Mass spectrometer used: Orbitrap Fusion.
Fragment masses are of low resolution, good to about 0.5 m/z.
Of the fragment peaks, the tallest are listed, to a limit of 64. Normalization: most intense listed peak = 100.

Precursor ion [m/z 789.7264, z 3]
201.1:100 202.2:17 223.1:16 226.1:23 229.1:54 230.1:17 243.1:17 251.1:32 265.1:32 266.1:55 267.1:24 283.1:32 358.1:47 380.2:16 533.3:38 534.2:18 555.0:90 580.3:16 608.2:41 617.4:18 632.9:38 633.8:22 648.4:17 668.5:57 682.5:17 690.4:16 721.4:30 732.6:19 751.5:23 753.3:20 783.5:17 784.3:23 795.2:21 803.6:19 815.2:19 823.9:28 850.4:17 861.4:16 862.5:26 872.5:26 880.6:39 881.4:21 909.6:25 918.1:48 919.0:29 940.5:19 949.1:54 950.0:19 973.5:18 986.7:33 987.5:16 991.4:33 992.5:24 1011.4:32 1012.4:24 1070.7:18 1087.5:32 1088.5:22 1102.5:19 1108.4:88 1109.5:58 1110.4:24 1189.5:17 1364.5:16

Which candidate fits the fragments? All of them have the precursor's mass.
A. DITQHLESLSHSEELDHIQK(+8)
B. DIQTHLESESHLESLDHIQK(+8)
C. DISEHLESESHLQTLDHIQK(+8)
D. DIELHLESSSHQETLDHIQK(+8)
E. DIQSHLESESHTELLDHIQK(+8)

D. Count the b and y ions that match: 8 for A, 8 for B, 11 for C, 18 for D and 11 for E.

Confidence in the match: very strong
Peak assignments: {"a2": 201.1, "y2-NH3": 266.1, "y16++": 949.1, "b2": 229.1, "b16++": 918.1, "b3": 358.1, "b5": 608.2, "y15++": 880.6, "y16+++": 632.9, "y4": 533.3, "y8": 991.4, "b17++": 986.7, "y2-H2O": 265.1, "y2": 283.1, "b6": 721.4, "y14++": 823.9, "y7": 862.5, "y8 isotope": 992.5, "y19+++": 751.5, "b13++": 753.3, "y9-NH3": 1102.5, "y8-H2O": 973.5, "y5": 648.4, "b7": 850.4}